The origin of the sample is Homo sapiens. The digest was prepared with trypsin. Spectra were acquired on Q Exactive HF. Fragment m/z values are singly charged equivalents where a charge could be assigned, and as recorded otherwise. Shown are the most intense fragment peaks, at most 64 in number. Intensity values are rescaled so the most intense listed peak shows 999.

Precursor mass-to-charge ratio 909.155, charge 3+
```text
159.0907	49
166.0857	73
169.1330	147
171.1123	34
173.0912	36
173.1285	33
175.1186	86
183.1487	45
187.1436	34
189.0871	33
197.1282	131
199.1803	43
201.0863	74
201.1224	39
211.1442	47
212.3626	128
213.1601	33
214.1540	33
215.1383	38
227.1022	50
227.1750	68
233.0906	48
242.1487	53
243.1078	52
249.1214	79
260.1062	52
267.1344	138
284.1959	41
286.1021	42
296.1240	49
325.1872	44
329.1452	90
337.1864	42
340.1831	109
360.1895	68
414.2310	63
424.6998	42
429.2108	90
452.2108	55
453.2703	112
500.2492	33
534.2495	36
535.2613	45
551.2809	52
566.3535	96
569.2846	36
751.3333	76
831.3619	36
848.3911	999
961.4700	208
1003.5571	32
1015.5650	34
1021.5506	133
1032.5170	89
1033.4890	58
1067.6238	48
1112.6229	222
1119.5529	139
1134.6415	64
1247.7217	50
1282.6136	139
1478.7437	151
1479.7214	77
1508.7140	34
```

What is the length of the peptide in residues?
The peptide is 25 residues long.

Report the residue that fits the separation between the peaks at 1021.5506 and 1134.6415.
For a gap of 113.0909, the match is leucine or isoleucine (L/I), with residue mass 113.0841.

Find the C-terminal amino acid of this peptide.
R, arginine.

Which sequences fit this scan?
SLGPDVPELIILPVYSALPSEMQTR (0.99)

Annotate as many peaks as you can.
848.39  y(7)
961.47  y(8)
1478.74  y(13)
169.13  VP-CO internal
1282.61  y(11)
1119.55  y(10)
1021.55  b(10)
197.13  VP internal
453.27  PELI internal
340.18  PEL internal
566.35  PELII internal
1032.52  y(9)
175.12  y(1)
751.33  y(6)
360.19  PVY internal
227.18  LI internal
1134.64  b(11)
452.21  b(5)-H2O
551.28  b(6)-H2O
260.11  MQ internal
227.10  PE internal
1247.72  b(12)
211.14  LP internal
183.15  LP-CO internal
535.26  y(4)
199.18  LI-CO internal
337.19  b(4)-H2O
424.70  y(7)++
201.12  b(2)
569.28  b(6)
831.36  y(7)-NH3
171.11  LG internal
173.13  a(2)
1003.56  b(10)-H2O

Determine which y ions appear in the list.
y1, y4, y6, y7, y8, y9, y10, y11 and y13.